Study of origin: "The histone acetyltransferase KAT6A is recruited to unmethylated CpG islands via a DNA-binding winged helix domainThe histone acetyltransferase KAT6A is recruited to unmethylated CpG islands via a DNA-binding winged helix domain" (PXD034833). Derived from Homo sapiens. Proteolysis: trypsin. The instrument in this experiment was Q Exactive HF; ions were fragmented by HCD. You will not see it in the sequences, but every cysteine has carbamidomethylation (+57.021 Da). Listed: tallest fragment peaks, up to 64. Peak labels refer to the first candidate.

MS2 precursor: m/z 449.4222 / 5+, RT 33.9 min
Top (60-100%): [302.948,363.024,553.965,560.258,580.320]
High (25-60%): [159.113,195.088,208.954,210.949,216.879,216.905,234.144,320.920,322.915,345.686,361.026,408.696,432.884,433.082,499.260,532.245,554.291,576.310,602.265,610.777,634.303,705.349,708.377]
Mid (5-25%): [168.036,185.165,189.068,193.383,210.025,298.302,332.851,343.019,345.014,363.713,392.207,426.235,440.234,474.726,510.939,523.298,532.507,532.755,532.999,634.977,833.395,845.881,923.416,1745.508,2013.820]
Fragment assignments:
ion	m/z
y2 +SK	234.144
y5 +GRE	576.310
y6 +E	705.349
y8^2 +DQ	474.726
y10^2 +GN	560.258
y11^2 +T	610.777
y17^3	634.303
y7-NH3^2	408.696
y11-NH3^2	602.265
b11-NH3^2	554.291
Candidate: VGSVGHKMNLTGNDQEGRESK
How sure: 90%
Could also be: none
Share of listed intensity explained: 25%
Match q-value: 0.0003
Protein: MAX gene-associated protein (MGA, Q8IWI9)
Position in protein: 3021-3041
Protein's organism: Homo sapiens
Precursor neutral mass: 2242.075 Da